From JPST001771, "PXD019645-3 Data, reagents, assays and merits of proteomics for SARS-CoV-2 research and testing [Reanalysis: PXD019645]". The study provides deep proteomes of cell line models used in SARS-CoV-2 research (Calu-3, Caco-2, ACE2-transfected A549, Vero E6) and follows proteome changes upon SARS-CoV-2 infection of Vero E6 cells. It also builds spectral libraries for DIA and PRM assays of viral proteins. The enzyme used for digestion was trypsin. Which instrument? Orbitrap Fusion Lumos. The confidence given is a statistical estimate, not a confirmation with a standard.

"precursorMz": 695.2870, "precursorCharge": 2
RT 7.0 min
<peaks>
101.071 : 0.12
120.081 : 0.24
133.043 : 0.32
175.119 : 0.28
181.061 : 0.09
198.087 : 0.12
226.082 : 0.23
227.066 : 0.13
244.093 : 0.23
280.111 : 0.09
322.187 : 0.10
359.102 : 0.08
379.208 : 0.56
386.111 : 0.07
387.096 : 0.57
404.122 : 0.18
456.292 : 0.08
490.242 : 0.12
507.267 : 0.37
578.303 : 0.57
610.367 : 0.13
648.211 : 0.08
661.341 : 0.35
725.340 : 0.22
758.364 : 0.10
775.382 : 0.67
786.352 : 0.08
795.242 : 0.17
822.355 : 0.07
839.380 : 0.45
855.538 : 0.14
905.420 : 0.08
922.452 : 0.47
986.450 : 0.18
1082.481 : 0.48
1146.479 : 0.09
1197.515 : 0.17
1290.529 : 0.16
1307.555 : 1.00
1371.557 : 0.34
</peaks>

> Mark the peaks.
y1 +R 175.119, y2 +F 322.187, y3 +G 379.208, y4 +Q 507.267, y5 +A 578.303, y6 +M[Oxidation] 725.340, y7 +N 839.380, y8 +F 986.450, y9 +C[Carbamidomethyl] 1146.479, b2 +QD 244.093, b3 +C[Carbamidomethyl] 404.122, y4-NH3 490.242, y6-CH4SO 661.341, y7-CH4SO 775.382, y7-NH3 822.355, y8-CH4SO 922.452, y9-CH4SO 1082.481, y10-CH4SO 1197.515, b2-H2O 226.082, b2-NH3 227.066, b3-H2O 386.111, b3-NH3 387.096, b5-NH3 648.211, b6-NH3 795.242, a1 101.071, imm F 120.081, imm C(cam) 133.043

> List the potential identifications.
1) QDC[Carbamidomethyl]FNM[Oxidation]AQGFR: 0.99

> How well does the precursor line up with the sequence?
The calculated m/z comes out at 695.2874, for an error of -0.5 ppm.

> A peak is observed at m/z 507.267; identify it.
The peak at m/z 507.267 is y4: the last 4 residues (QGFR), charge 1+.